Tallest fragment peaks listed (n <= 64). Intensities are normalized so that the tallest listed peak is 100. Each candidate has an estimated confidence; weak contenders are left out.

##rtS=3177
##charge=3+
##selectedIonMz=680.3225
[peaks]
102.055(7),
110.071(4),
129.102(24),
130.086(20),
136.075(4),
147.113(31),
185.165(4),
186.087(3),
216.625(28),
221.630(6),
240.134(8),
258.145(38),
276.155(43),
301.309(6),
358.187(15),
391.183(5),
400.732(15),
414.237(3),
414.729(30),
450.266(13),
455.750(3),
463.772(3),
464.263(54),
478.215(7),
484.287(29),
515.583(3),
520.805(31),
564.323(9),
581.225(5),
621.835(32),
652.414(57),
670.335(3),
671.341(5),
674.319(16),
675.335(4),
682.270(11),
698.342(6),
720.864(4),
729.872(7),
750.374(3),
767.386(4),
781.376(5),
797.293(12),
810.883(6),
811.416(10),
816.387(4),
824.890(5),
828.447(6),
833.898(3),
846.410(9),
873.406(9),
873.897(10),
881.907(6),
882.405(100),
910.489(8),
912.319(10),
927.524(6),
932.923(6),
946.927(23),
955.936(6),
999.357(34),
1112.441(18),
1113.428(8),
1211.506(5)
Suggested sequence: RREAVCIVLSDDTCSDEK [0.99]
Mods: none
Elemental formula: C81H139N25O32S2
Bond coverage: 13 of 17
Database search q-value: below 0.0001
Protein match: Transitional endoplasmic reticulum ATPase (Vcp, Q01853)
Taxon: Mus musculus
Order not shown by the fragments: R1-E3, A4-C6
What each peak is:
immonium E	102.055
y1-H2O+	129.102
y1-NH3+	130.086
y1+	147.113
b3++	221.630
y2-H2O+	258.145
y2+	276.155
b6++	358.187
y3+	391.183
b7++	414.729
b8-NH3++	455.750
b8++	464.263
y4+	478.215
b9++	520.805
b10++	564.323
y5+	581.225
b11++	621.835
precursor-H2O+++	674.319
y6+	682.270
b6-NH3+	698.342
b13-H2O++	720.864
b13++	729.872
b14++	781.376
y7+	797.293
b7-NH3+	811.416
b15++	824.890
b7+	828.447
b16-H2O++	873.406
b16-NH3++	873.897
b16++	882.405
b8-NH3+	910.489
y8+	912.319
b8+	927.524
y17-H2O++	932.923
b17++	946.927
y9+	999.357
y10+	1112.441
y11+	1211.506

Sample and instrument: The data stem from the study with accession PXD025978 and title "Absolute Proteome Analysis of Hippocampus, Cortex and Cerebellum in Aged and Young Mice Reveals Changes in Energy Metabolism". This sample is of Mus musculus origin. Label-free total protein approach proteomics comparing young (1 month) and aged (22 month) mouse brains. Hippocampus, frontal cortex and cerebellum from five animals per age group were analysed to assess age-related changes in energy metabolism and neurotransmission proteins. Sample conditions: strain: C57BL/10J; extract: SDS lysate, MED FASP LysC and trypsin digest. Enzyme: trypsin. Which instrument and fragmentation? Q Exactive HF and HCD.